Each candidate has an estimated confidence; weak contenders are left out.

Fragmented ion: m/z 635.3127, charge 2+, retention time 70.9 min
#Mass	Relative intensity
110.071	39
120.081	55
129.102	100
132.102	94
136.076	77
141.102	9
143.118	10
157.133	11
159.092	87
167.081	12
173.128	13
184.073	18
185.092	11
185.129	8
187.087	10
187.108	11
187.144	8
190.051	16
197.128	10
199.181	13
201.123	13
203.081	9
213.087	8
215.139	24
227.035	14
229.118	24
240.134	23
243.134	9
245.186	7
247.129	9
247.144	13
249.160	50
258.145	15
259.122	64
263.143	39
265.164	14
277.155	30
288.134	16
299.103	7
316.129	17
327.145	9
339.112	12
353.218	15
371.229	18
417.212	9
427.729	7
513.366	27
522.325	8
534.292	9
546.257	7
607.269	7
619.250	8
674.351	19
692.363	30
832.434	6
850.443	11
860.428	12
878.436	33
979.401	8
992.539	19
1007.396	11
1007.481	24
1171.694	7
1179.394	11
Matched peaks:
m/z 132.102: y1+
m/z 263.143: y2+
m/z 258.145: b2+
m/z 371.229: b3+
m/z 534.292: b4+
m/z 692.363: b6+
m/z 878.436: b7+
m/z 1007.481: b8+
m/z 240.134: b2-H2O+
m/z 353.218: b3-H2O+
m/z 674.351: b6-H2O+
m/z 860.428: b7-H2O+
m/z 850.443: a7+
m/z 136.076: immonium Y
m/z 159.092: immonium W
Sequence: KELYGTWEML - near certain, 99%
Elemental formula: C59H88N12O17S; Monoisotopic mass: 1268.6111 Da; Mass error: -0.2 ppm; Explained intensity: 38%; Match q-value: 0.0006; Protein: Protein Niban 2 (NIBAN2, Q96TA1); Protein positions: 220-229; Taxon: Homo sapiens; Order not shown by the fragments: K1-E2, G5-T6

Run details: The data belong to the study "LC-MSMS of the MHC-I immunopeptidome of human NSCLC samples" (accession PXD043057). Sample organism: Homo sapiens. Proteogenomic study of the MHC class I immunopeptidome of primary non-small cell lung cancer tumors, using sample-specific RNA-seq databases to identify MHC I-associated peptides and classify them as mutated or unmutated tumor antigens. All runs are tumor samples from individual patients, some injected twice, with no treatment or control groups. The sample: material: lung tumor tissue; clinical group: non-small cell lung carcinoma; extract: MHC class I immunoprecipitation (W6/32), eluted peptides. Data were acquired on peptides that had not been treated with a protease. The instrument in this experiment was orbitrap.